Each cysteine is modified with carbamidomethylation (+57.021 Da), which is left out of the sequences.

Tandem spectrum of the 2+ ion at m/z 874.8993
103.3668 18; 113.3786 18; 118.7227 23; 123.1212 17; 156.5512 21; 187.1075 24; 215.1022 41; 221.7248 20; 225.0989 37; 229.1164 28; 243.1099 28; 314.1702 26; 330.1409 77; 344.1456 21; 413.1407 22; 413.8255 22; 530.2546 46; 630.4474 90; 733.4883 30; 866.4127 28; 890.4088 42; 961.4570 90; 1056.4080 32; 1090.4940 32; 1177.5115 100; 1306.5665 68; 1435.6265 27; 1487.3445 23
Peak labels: a2 at 187.11, b2 at 215.10, y2-H2O at 225.10, internal VE at 229.12, y2 at 243.11, b3 at 314.17, y3 at 330.14, internal DVE at 344.15, y5 at 530.25, y9 at 890.41, y10 at 961.46, y11 at 1090.49, y12 at 1177.51, b13 at 1306.57, y14 at 1435.63
Candidate: VDVEESEASSSVSISHS (prob. 0.99)
Modified residues: none
Intensity explained: 65%
Species: Homo sapiens
Precursor neutral mass: 1747.784 Da
Residues whose order the peaks leave open: V1-D2, S9-V12, H16-S17

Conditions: The sample comes from Homo sapiens. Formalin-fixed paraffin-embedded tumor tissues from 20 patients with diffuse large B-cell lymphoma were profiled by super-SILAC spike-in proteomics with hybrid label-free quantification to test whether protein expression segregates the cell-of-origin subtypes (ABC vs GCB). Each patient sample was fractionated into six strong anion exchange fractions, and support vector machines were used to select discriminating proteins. Recorded for this sample: material: formalin-fixed paraffin-embedded tumor tissue; clinical group: diffuse large B-cell lymphoma; mixed: patient tumor and super-SILAC cell line standard; extract: tryptic peptides, strong anion exchange fractionation. Fragmentation by HCD.